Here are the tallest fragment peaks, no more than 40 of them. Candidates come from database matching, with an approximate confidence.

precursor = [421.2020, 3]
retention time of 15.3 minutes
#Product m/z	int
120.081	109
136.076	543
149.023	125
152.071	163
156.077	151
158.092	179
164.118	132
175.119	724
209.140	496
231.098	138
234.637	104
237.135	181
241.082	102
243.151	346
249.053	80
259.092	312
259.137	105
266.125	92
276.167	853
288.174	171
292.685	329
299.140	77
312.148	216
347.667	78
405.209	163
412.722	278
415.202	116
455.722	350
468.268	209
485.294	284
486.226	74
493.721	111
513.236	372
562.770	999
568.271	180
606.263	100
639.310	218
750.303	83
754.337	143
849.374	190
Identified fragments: 175.119 = y1+, 276.167 = y2+, 405.209 = y3+, 568.271 = y4+, 639.310 = y5+, 754.337 = y6+, 455.722 = y7++, 513.236 = y8++, 562.770 = y9++, 237.135 = b2+, 312.148 = b5++, 347.667 = b6++, 493.721 = b8++, 158.092 = y1-NH3+, 259.137 = y2-NH3+, 606.263 = b5-NH3+, 209.140 = a2+, 415.202 = precursor-H2O+++, 231.098 = ET internal, 136.076 = immonium Y
Proposed peptide: HVDRDAYETR
P(correct): 99%
Other candidates: none found
PTMs: none
Monoisotopic mass: 1260.5847 Da
Bond coverage: 9 of 9
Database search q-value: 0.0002
Stretches of unproven order: none

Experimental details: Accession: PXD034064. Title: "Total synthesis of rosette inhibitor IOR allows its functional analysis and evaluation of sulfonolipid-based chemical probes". Cleaved with trypsin.